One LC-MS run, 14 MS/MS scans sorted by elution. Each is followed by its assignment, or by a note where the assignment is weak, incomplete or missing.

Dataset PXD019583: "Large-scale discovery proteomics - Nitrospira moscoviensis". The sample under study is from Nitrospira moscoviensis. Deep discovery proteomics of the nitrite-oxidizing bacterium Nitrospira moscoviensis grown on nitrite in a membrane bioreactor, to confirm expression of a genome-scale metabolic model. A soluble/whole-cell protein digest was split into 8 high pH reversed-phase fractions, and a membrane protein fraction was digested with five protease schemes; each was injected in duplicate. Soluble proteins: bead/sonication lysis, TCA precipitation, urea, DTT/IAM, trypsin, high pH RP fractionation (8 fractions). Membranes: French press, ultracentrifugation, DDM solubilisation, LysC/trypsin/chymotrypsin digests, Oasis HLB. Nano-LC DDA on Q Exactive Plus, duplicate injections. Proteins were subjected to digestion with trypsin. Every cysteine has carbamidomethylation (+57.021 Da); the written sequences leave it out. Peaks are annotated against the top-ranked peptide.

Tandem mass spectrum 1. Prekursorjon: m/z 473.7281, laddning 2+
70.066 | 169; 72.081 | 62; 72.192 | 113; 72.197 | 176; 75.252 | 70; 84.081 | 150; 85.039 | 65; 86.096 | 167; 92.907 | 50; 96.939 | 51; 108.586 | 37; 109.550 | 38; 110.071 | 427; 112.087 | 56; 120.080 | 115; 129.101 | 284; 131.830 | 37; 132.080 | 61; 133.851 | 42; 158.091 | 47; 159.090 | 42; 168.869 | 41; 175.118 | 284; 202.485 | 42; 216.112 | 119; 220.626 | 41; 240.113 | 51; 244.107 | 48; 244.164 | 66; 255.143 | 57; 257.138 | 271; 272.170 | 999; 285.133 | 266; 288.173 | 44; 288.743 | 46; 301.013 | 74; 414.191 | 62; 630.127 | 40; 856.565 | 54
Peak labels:
175.118 y1
272.170 y2
285.133 b2
158.091 y1-NH3
255.143 y2-NH3
414.191 b3-H2O
257.138 a2
70.066 imm P
110.071 imm H
112.087 imm R-NH3
120.080 imm F
Assignment: HFFGADPR
Probability: 90%
Other possibilities: nothing close
Formula: C44H59N13O11
Calculated mass: 945.4457 Da
Backbone bonds with an ion: 3 of 7
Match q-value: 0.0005
Observed mass: 945.442 Da

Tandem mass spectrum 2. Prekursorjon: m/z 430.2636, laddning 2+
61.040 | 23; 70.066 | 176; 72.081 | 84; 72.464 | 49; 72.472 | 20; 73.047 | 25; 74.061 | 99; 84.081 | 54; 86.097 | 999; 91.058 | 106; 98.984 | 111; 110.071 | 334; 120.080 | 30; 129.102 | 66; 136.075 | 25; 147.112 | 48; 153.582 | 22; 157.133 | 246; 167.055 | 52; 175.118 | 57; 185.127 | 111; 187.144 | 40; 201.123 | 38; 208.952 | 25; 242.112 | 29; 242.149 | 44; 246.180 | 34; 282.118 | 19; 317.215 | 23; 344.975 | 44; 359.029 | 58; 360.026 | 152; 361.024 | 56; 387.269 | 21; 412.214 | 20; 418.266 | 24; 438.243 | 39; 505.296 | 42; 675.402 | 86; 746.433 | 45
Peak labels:
147.112 y1
246.180 y2
317.215 y3
418.266 y4
505.296 y5
675.402 y7
746.433 y8
185.127 b2
242.149 b3
129.102 y1-H2O
201.123 y4-NH3++
157.133 a2
72.081 imm V
74.061 imm T
84.081 imm K-NH3
86.097 imm L/I
Assignment: LAGLSTAVK
Probability: 99%
Other possibilities: nothing close
Formula: C38H70N10O12
Calculated mass: 858.5175 Da
Backbone bonds with an ion: 8 of 8
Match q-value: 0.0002
Observed mass: 858.513 Da

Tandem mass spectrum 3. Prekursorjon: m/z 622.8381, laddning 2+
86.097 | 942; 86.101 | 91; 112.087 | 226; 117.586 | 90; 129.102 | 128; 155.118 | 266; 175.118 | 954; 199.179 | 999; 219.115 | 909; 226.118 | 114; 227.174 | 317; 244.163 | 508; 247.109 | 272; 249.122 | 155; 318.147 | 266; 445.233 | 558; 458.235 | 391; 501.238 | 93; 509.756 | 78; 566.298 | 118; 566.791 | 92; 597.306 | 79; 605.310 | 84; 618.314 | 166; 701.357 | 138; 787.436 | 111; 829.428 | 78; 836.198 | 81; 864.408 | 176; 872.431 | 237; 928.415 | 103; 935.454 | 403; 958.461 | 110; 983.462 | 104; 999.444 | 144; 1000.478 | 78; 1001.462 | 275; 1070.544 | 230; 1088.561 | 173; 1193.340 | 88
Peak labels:
175.118 y1
458.235 y4
445.233 y8++
509.756 y9++
566.298 y10++
227.174 b2
787.436 b7
1070.544 b10
597.306 y5-NH3
872.431 y8-NH3
1000.478 y9-H2O
1001.462 y9-NH3
501.238 y9-NH3++
199.179 a2
86.097 imm L/I
112.087 imm R-NH3
Assignment: LIEGAFRPGER
Probability: 99%
Other possibilities: nothing close
Formula: C55H89N17O16
Calculated mass: 1243.6673 Da
Backbone bonds with an ion: 5 of 10
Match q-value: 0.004
Observed mass: 1243.662 Da

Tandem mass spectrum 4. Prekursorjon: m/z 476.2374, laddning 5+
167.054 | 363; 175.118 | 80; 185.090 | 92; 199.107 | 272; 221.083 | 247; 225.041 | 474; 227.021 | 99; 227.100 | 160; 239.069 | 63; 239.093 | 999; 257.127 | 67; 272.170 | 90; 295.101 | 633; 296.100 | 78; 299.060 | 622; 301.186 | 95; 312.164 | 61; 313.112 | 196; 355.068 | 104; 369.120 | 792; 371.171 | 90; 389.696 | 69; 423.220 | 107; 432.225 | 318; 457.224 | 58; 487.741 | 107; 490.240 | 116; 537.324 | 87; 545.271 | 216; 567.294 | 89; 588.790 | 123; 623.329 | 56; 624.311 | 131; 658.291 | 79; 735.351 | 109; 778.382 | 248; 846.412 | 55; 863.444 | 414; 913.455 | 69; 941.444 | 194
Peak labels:
537.324 y4
863.444 y7
432.225 y7++
545.271 y9++
588.790 y10++
567.294 b6
624.311 b7
778.382 b9
389.696 b9++
941.444 b10
846.412 y7-NH3
423.220 y7-H2O++
487.741 y8-H2O++
913.455 a10
Assignment: TLHGTGGPGYFLSPEPNDRPHK
Probability: 90%
Other possibilities: nothing close
Formula: C106H157N31O32
Calculated mass: 2376.1611 Da
Backbone bonds with an ion: 8 of 21
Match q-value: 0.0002
Observed mass: 2376.151 Da

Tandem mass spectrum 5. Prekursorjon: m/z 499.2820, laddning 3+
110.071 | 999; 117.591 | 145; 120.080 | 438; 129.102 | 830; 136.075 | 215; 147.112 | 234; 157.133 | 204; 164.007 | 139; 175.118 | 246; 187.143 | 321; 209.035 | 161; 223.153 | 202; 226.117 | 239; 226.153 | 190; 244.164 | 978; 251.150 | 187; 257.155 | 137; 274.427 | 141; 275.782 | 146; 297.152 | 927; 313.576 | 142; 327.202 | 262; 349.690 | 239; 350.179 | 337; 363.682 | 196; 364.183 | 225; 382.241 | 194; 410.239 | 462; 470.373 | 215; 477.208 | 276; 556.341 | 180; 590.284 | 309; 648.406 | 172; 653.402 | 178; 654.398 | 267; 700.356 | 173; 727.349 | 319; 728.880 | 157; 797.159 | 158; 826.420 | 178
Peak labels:
147.112 y1
244.164 y2
556.341 y6
327.202 y7++
129.102 y1-H2O
226.153 y2-H2O
477.208 b4-NH3
590.284 b5-NH3
727.349 b6-NH3
363.682 b6-H2O++
826.420 b7-NH3
226.117 int(PAG)
297.152 int(PAGA)
410.239 int(PAGAI)
110.071 imm H
Assignment: QDLHIHVPAGAIPK
Probability: 90%
Other possibilities: nothing close
Formula: C68H110N20O18
Calculated mass: 1494.8307 Da
Backbone bonds with an ion: 4 of 13
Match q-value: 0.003
Observed mass: 1494.824 Da

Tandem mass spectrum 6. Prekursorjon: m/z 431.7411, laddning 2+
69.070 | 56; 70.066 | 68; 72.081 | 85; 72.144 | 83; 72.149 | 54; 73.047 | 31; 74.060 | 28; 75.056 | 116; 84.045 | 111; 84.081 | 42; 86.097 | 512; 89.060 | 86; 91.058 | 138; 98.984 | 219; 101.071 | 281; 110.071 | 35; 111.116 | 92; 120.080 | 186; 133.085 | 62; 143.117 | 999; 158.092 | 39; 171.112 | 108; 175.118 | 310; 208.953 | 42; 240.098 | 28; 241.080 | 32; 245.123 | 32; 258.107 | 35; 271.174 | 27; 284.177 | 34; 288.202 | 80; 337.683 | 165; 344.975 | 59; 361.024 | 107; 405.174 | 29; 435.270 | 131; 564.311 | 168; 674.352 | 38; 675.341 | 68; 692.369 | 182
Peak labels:
175.118 y1
288.202 y2
435.270 y3
564.311 y4
692.369 y5
171.112 b2
158.092 y1-NH3
674.352 y5-H2O
675.341 y5-NH3
337.683 y5-H2O++
143.117 a2
271.174 a3
240.098 int(QE-H2O)
258.107 int(QE)
405.174 int(QEF)
84.045 imm E-H2O
86.097 imm L/I
101.071 imm Q
120.080 imm F
Assignment: GIQEFLR
Probability: 99%
Other possibilities: nothing close
Formula: C39H63N11O11
Calculated mass: 861.4709 Da
Backbone bonds with an ion: 5 of 6
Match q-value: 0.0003
Observed mass: 861.468 Da

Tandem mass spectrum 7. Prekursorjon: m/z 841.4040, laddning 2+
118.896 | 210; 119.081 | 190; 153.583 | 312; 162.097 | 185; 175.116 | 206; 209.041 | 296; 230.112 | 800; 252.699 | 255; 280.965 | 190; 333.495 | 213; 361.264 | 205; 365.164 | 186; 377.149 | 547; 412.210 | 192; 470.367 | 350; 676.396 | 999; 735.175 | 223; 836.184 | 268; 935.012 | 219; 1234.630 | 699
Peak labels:
676.396 y6
1234.630 y12
230.112 b2
377.149 b3
Assignment: TQM(ox)APSSTADPLATFK
Probability: 90%
Other possibilities: nothing close
Formula: C72H116N18O26S
Calculated mass: 1680.8029 Da
Backbone bonds with an ion: 4 of 15
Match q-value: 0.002
Observed mass: 1680.793 Da

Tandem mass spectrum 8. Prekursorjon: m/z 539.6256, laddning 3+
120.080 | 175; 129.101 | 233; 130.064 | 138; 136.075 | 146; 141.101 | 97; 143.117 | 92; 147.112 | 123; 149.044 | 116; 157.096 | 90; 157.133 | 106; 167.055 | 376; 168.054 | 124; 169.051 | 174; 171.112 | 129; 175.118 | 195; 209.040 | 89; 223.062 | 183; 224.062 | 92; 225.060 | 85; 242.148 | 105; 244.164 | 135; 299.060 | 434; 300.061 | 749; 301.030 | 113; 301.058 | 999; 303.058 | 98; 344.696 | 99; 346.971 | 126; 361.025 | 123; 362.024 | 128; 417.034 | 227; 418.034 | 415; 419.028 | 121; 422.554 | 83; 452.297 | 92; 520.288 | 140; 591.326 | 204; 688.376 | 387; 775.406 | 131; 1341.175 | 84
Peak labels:
175.118 y1
520.288 y4
591.326 y5
688.376 y6
344.696 y6++
775.406 y7
Assignment: ETAKEIGISPATLMR
Probability: 90%
Other possibilities: nothing close
Formula: C69H121N19O23S
Calculated mass: 1615.8603 Da
Backbone bonds with an ion: 5 of 14
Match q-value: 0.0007
Observed mass: 1615.855 Da

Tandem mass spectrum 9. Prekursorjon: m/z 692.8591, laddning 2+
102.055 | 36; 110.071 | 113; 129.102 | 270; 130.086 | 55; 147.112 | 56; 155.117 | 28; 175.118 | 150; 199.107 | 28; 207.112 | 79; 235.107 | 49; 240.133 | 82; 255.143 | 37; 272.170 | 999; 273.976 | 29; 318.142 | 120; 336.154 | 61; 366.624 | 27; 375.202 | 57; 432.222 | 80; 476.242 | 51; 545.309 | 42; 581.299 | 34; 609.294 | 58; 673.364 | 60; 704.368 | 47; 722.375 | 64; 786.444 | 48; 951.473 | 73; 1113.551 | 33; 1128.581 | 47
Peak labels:
175.118 y1
272.170 y2
609.294 b6
722.375 b7
1113.551 b10
255.143 y2-NH3
704.368 b7-H2O
581.299 a6
110.071 imm H
Assignment: LSVGDHLLYDPR
Probability: 90%
Other possibilities: nothing close
Formula: C62H97N17O19
Calculated mass: 1383.7147 Da
Backbone bonds with an ion: 4 of 11
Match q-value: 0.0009
Observed mass: 1383.704 Da
Looks chimeric with: EKNDLLGALGPMK (2+), giving y1 147.112, y3 375.202, y4 432.222, y5 545.309, y7 673.364, y8 786.444

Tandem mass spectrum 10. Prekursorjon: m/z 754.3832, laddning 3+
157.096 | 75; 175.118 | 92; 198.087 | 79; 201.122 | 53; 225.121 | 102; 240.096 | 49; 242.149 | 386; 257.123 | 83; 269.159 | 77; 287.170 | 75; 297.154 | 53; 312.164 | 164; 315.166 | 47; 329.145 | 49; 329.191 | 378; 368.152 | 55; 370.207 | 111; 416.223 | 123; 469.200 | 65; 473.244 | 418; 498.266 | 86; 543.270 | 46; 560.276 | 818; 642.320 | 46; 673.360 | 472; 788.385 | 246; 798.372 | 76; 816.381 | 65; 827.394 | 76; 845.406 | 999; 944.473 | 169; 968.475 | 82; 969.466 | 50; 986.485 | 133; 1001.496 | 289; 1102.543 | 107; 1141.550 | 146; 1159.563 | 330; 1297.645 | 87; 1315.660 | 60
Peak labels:
175.118 y1
242.149 b2
370.207 b3
642.320 b6
1001.496 y8-H2O
225.121 b2-NH3
Assignment: LQQGSQLM(ox)ILNATERCVQR
Probability: 60%
Other possibilities: something unlisted [40%]
Observed mass: 2260.128 Da

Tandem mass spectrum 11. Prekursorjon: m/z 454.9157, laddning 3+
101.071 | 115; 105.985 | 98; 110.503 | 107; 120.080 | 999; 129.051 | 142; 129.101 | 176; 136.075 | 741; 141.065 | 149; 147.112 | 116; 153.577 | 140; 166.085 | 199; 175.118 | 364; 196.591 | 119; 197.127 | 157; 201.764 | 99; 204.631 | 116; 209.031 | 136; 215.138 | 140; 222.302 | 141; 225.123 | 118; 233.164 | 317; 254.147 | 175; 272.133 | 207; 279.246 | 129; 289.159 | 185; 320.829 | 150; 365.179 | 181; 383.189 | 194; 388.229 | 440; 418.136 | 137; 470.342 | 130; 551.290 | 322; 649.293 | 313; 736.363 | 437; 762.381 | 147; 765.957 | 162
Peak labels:
175.118 y1
289.159 y2
388.229 y3
551.290 y4
736.363 y7
272.133 y2-NH3
225.123 b2-H2O
383.189 b4-H2O
215.138 a2
136.075 imm Y
Assignment: ELGTLLGGAYVNR
Probability: 90%
Other possibilities: nothing close
Formula: C60H99N17O19
Calculated mass: 1361.7303 Da
Backbone bonds with an ion: 5 of 12
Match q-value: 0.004
Observed mass: 1361.725 Da

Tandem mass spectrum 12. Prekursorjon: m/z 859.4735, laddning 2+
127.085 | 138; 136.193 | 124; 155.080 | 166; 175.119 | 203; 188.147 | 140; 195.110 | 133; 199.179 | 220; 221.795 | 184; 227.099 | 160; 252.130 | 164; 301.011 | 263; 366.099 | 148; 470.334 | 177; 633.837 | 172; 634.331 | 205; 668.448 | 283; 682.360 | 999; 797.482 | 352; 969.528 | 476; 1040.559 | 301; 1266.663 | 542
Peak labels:
175.119 y1
668.448 y6
797.482 y7
969.528 y9
1040.559 y10
1266.663 y12
633.837 y12++
682.360 y13++
199.179 a2
127.085 int(GP-CO)
155.080 int(GP)
195.110 int(PP)
227.099 int(PE)
Assignment: LLAGPPEAGDEPVLIAR
Probability: 90%
Other possibilities: nothing close
Formula: C77H128N20O24
Calculated mass: 1716.9410 Da
Backbone bonds with an ion: 7 of 16
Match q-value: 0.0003
Observed mass: 1716.932 Da

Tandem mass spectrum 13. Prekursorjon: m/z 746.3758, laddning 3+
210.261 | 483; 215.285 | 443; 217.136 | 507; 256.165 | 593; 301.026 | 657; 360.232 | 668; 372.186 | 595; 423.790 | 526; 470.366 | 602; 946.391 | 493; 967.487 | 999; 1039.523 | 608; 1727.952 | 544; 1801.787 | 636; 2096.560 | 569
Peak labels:
360.232 y3
967.487 y8
372.186 b4
256.165 int(ALA)
Assignment: AGKDIALALDCAASELYDKGR
Probability: 60%
Other possibilities: something unlisted [40%]
Observed mass: 2236.106 Da

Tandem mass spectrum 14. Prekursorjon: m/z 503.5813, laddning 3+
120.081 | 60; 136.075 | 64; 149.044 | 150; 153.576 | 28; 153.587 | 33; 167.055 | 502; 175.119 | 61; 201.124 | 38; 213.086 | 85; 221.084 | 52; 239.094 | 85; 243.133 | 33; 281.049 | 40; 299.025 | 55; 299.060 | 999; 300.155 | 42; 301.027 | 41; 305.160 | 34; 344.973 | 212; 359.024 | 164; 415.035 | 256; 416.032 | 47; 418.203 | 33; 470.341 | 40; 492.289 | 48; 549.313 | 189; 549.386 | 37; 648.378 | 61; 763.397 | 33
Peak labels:
175.119 y1
492.289 y4
549.313 y5
648.378 y6
763.397 y7
300.155 b3
305.160 y2-NH3
120.081 imm F
136.075 imm Y
Assignment: ADIEGYPDVGGLFR
Probability: 90%
Other possibilities: nothing close
Formula: C68H101N17O22
Calculated mass: 1507.7307 Da
Backbone bonds with an ion: 6 of 13
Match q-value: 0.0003
Observed mass: 1507.722 Da